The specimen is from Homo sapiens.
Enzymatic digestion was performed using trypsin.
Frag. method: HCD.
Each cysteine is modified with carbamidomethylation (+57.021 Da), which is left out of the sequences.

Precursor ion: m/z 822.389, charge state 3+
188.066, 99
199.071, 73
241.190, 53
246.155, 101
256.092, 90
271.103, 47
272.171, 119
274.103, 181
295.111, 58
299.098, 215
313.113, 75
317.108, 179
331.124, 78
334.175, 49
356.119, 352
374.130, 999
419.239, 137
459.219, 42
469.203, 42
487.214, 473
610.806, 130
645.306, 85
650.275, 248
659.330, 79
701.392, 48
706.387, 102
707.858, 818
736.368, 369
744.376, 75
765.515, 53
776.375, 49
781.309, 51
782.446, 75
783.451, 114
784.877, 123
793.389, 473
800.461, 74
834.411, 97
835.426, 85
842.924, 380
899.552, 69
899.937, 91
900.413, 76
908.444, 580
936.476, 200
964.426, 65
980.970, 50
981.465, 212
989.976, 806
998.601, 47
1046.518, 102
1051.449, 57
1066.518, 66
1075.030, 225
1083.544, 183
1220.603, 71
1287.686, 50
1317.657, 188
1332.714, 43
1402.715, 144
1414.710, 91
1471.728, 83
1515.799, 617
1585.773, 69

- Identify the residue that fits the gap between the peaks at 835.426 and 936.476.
  Observed 101.050, residue mass 101.048, matched to threonine (T).

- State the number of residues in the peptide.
  The peptide has 22 residues.

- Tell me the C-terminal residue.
  R, arginine.

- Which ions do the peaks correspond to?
  188.066 b(2); 256.092 SEG-H2O internal; 272.171 y(2); 274.103 SEG internal; 295.111 YM internal; 299.098 b(3)-H2O; 317.108 b(3); 334.175 GLY internal; 356.119 b(4)-H2O; 374.130 b(4); 419.239 y(3); 459.219 a(5); 469.203 b(5)-H2O; 487.214 b(5); 610.806 y(10)^2; 650.275 b(6); 659.330 y(11)^2; 706.387 y(6); 707.858 y(12)^2; 736.368 y(13)^2; 781.309 b(7); 784.877 y(14)-NH3^2; 793.389 y(14)^2; 834.411 y(15)-NH3^2; 835.426 y(7); 842.924 y(15)^2; 899.937 y(16)-NH3^2; 908.444 y(16)^2; 936.476 y(8); 980.970 y(17)-H2O^2; 981.465 y(17)-NH3^2; 989.976 y(17)^2; 1046.518 y(18)^2; 1051.449 b(10); 1066.518 y(9)-NH3; 1075.030 y(19)^2; 1083.544 y(9); 1220.603 y(10); 1317.657 y(11); 1414.710 y(12); 1471.728 y(13); 1585.773 y(14)

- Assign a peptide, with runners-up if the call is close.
  (+43.01)-GSEGLYMVNGPPHFTESTVFPR
Posterior probability: 0.99
Lower-ranked matches: none

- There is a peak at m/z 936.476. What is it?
  The peak at m/z 936.476 is y(8): the last 8 residues (TESTVFPR), charge 1+.

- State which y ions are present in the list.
  y2, y3, y6, y7, y8, y9, y10, y11, y12, y13, y14, y15, y16, y17, y18 and y19.

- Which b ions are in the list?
  b2, b3, b4, b5, b6, b7 and b10.

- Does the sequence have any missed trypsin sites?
  No missed cleavages.